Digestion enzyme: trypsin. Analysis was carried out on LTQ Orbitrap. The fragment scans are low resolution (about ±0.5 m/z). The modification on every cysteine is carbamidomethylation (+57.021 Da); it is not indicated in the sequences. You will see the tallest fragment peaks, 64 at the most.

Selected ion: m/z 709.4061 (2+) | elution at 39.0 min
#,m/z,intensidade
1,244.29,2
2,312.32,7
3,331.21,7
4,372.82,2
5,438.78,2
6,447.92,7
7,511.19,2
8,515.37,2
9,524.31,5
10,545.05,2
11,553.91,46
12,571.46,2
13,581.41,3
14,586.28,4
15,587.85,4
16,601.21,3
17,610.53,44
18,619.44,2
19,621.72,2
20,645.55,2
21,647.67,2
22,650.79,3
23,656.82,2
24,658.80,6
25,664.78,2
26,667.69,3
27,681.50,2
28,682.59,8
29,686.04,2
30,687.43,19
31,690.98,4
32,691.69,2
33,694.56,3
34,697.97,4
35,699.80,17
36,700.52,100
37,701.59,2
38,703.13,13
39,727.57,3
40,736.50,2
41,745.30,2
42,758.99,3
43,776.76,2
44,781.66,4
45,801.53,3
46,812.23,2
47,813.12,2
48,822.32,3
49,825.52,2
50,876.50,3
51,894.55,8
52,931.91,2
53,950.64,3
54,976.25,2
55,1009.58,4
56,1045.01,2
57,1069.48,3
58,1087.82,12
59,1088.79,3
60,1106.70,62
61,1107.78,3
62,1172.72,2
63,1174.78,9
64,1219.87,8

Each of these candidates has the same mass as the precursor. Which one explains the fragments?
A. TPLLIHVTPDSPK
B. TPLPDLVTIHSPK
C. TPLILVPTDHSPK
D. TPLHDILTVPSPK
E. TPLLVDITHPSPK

The answer is TPLPDLVTIHSPK, option B. b and y ions with a match: 11 for A, 20 for B, 13 for C, 11 for D and 14 for E.

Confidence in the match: 99%
Peaks accounted for:
700.52	precursor-H2O++
1106.70	y10
553.91	y10++
610.53	y11++
1087.82	b10
1174.78	b11
894.55	y8
682.59	y6
1219.87	y11
312.32	b3
331.21	y3
447.92	y8++
524.31	b5
781.66	y7
1009.58	y9
581.41	y5
1107.78	y10 13C
950.64	b9
876.50	y8-H2O
736.50	b7
244.29	y2